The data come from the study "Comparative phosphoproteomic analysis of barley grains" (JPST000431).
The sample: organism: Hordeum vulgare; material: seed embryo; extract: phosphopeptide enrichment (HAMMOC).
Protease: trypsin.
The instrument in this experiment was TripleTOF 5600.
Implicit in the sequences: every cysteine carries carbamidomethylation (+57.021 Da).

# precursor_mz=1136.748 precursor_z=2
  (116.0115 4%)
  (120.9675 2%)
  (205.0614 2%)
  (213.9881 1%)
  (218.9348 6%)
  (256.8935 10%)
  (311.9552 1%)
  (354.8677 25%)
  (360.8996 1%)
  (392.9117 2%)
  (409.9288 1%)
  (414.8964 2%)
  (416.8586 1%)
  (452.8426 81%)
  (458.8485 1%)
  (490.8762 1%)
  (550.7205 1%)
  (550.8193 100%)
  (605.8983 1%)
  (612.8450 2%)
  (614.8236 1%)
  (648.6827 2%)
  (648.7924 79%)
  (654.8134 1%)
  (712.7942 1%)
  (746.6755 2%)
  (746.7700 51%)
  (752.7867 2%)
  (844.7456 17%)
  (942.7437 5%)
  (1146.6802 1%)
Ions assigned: nothing assigned
Top candidate: not identified
Neutral mass: 2271.481 Da